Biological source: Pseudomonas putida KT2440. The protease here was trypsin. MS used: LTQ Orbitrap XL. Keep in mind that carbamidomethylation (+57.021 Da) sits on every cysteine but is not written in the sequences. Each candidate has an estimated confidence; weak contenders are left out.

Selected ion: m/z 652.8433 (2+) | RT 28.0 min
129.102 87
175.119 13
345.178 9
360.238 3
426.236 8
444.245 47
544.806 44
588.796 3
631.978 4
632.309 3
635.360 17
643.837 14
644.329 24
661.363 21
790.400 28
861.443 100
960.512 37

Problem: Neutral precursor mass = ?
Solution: That works out to 1303.672 Da: (m/z − 1.00728) × 2.

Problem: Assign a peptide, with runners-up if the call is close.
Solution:
#1 TDKVAETAEGRK (very high)

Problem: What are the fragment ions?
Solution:
y8: 861.443
y1-H2O: 129.102
b4: 444.245
y10++: 544.806
y9: 960.512
y7: 790.400
b6: 644.329
y6: 661.363
p-H2O++: 643.837
b3: 345.178
b4-H2O: 426.236
y3: 360.238

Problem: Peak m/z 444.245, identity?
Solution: m/z 444.245 is labelled b4, which refers to the first 4 residues (TDKV), charge 1+.

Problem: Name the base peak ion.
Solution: The identity of the m/z 861.443 peak is y8: the last 8 residues (AETAEGRK), charge 1+.

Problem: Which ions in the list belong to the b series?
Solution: b3, b4 and b6.